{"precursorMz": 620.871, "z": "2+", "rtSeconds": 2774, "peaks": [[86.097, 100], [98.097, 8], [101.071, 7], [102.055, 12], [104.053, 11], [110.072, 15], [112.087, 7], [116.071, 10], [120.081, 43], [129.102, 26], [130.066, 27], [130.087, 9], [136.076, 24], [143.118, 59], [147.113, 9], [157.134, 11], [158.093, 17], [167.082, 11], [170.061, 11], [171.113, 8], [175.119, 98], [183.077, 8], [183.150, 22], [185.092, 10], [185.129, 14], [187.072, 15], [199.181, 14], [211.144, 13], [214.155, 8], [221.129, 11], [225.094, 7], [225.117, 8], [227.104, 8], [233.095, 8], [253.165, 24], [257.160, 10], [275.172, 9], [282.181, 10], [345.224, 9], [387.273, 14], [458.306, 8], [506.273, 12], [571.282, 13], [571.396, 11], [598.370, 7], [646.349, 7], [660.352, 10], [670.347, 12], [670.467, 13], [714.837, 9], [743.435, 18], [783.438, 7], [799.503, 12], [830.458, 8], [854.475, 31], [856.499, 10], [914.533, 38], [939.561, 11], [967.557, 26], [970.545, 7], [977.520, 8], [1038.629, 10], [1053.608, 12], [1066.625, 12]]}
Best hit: [Carbamidomethyl]-IRDEVLALVR
Estimated probability: 80%
Observed mass: 1239.727 Da
Labelled peaks:
m/z 86.10: immonium L/I
m/z 102.06: immonium E
m/z 112.09: immonium R-NH3
m/z 143.12: a1
m/z 157.13: internal-LA-CO
m/z 158.09: y1-NH3
m/z 171.11: b1
m/z 175.12: y1
m/z 185.13: internal-LA
m/z 257.16: y2-NH3
m/z 387.27: y3
m/z 458.31: y4
m/z 571.28: b4
m/z 571.40: y5
m/z 670.35: b5
m/z 670.47: y6
m/z 783.44: b6
m/z 799.50: y7
m/z 854.48: b7
m/z 914.53: y8
m/z 939.56: a8
m/z 967.56: b8
m/z 1038.63: a9
m/z 1053.61: y9-NH3
m/z 1066.63: b9

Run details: This sample is of Streptomyces peucetius subsp. caesius origin. The proteins were cleaved with trypsin. Measured on Q Exactive HF (HCD).